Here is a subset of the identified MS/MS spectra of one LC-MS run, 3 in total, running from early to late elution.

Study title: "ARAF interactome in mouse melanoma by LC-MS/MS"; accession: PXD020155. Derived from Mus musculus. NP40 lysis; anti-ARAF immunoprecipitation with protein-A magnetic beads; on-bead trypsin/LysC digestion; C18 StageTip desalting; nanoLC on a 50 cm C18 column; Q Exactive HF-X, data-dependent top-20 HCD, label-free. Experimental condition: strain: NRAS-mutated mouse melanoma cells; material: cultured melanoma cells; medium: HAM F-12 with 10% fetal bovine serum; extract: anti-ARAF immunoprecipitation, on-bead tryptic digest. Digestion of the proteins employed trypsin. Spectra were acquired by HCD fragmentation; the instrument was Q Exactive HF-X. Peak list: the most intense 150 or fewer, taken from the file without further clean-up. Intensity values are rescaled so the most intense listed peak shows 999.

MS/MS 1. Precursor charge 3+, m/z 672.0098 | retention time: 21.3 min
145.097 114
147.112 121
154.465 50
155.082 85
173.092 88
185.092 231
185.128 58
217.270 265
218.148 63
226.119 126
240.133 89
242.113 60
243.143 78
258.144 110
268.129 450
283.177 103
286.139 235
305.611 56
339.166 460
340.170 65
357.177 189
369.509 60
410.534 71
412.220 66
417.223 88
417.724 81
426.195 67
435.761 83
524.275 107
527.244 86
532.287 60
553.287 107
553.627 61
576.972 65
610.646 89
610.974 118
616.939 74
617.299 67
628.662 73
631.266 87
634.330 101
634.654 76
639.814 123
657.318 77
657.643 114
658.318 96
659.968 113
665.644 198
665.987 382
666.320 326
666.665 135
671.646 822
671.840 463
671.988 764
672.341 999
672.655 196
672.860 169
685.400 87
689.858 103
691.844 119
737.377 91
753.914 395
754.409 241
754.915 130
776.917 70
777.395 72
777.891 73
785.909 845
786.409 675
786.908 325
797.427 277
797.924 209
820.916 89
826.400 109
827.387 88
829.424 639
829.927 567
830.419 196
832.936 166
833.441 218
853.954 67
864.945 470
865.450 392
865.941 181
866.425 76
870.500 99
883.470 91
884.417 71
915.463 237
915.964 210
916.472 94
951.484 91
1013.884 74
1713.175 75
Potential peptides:
* (+42.01)-AATASPGAGRM(+15.99)DGKPRTSPK	probable
Bond coverage: 9 of 19
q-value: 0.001
Fragment assignments: 147.112 y1, 685.400 y6, 435.761 y8(2+), 737.377 y14(2+), 785.909 y15(2+), 829.424 y16(2+), 864.945 y17(2+), 915.463 y18(2+), 610.646 y18(3+), 634.330 y19(3+), 185.092 b2, 286.139 b3, 357.177 b4, 753.914 y15-CH4SO(2+), 777.395 y15-NH3(2+), 797.427 y16-CH4SO(2+), 820.916 y16-NH3(2+), 883.470 y18-CH4SO(2+), 268.129 b3-H2O, 339.166 b4-H2O, 426.195 b5-H2O, 258.144 a3, 145.097 internal AT-CO, 155.082 internal PG, 173.092 internal AT, 226.119 internal PGA, 242.113 internal SPG, 283.177 internal GKP, 340.170 b4-H2O iso1, 610.974 y18(3+) iso1, 777.891 y15-NH3(2+) iso1, 786.409 y15(2+) iso1, 786.908 y15(2+) iso2, 797.924 y16-CH4SO(2+) iso1, 829.927 y16(2+) iso1, 865.450 y17(2+) iso1, 915.964 y18(2+) iso1, 916.472 y18(2+) iso2

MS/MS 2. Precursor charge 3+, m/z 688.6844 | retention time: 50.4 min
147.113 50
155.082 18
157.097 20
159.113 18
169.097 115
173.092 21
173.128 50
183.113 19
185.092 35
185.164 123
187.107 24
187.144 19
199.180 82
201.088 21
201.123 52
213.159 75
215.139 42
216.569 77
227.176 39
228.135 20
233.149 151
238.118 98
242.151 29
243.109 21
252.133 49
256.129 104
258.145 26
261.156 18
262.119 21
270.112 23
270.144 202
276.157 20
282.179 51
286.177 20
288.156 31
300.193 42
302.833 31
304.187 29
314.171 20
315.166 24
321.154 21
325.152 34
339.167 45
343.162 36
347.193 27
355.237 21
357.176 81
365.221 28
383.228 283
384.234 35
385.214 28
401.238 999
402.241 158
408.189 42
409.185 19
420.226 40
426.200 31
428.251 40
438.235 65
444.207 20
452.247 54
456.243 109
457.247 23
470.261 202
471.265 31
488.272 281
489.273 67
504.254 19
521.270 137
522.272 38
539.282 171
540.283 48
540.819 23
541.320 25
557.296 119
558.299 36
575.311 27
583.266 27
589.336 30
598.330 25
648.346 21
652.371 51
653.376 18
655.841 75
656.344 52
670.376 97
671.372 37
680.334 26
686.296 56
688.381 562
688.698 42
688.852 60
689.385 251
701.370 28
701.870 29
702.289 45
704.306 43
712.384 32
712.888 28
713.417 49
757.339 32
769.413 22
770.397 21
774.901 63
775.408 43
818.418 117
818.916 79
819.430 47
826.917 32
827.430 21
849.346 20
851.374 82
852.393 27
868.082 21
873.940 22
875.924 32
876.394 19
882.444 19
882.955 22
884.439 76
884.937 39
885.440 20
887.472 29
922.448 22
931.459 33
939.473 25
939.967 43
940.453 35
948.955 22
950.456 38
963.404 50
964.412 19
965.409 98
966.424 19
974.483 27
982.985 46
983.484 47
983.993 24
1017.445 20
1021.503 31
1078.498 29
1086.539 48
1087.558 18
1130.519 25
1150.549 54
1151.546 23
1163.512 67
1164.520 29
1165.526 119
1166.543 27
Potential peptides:
* VSNQSFTEIERQAQVAEK	probable
Bond coverage: 9 of 17
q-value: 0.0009
Fragment assignments: 147.113 y1, 276.157 y2, 347.193 y3, 701.370 y12(2+), 774.901 y13(2+), 818.418 y14(2+), 882.444 y15(2+), 939.473 y16(2+), 982.985 y17(2+), 187.107 b2, 258.145 y2-H2O, 428.251 y4-H2O, 557.296 y5-NH3, 521.270 y9-NH3(2+), 873.940 y15-NH3(2+), 169.097 b2-H2O, 950.456 b17-H2O(2+), 159.113 a2, 558.299 y5-NH3 iso1, 701.870 y12(2+) iso1, 775.408 y13(2+) iso1, 818.916 y14(2+) iso1, 939.967 y16(2+) iso1, 983.484 y17(2+) iso1, 983.993 y17(2+) iso2

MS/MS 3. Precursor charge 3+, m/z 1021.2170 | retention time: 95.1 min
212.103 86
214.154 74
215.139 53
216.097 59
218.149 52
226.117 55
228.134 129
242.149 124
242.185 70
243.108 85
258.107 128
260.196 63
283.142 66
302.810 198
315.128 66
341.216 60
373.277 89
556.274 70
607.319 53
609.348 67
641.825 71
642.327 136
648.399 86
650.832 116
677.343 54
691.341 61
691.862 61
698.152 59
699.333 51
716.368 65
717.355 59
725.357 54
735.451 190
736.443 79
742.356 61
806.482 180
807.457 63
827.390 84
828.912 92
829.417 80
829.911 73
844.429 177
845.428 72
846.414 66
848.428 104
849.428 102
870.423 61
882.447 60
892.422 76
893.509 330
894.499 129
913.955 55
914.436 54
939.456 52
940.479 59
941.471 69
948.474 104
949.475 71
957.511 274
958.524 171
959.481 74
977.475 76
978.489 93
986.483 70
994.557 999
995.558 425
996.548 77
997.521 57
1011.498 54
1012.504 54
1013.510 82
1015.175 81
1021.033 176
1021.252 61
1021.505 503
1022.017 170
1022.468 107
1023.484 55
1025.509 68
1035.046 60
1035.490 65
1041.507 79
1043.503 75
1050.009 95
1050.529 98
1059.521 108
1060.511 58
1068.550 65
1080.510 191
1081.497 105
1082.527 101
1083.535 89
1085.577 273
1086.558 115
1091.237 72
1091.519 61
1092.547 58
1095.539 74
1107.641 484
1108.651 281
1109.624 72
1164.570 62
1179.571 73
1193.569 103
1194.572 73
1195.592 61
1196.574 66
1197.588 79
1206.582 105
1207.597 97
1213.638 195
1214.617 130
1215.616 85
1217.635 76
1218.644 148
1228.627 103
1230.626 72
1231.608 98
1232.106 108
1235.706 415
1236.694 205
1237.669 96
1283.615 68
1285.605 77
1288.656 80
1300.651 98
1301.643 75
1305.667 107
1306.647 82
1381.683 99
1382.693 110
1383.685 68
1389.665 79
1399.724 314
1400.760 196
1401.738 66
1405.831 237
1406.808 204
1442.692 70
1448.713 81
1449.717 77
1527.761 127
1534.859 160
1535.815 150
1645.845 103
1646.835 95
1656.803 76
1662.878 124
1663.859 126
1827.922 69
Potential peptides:
* KITMQNQLQQSVQEGLQITSASFQLIK	secure
Bond coverage: 19 of 26
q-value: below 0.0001
Fragment assignments: 260.196 y2, 373.277 y3, 648.399 y5, 735.451 y6, 806.482 y7, 893.509 y8, 994.557 y9, 1107.641 y10, 1235.706 y11, 1405.831 y13, 1534.859 y14, 1662.878 y15, 1109.624 y20(2+), 242.185 b2, 716.368 b6, 844.429 b7, 957.511 b8, 1085.577 b9, 1213.638 b10, 607.319 b10(2+), 1300.651 b11, 650.832 b11(2+), 1399.724 b12, 1656.803 b14, 828.912 b14(2+), 913.955 b16(2+), 1401.738 b25(2+), 609.348 y11-H2O(2+), 1645.845 y15-NH3, 940.479 b8-NH3, 1068.550 b9-NH3, 1283.615 b11-NH3, 641.825 b11-H2O(2+), 642.327 b11-NH3(2+), 1382.693 b12-NH3, 691.862 b12-NH3(2+), 848.428 b15-H2O(2+), 214.154 internal QL-CO, 215.139 internal IT, 216.097 internal QS, 228.134 internal VQ, 242.149 internal QL, 243.108 internal QN, 258.107 internal QE, 315.128 internal QEG, 829.417 b14(2+) iso1, 845.428 b7 iso1, 995.558 y9 iso1, 1108.651 y10 iso1, 1301.643 b11 iso1, 1383.685 b12-NH3 iso1, 1646.835 y15-NH3 iso1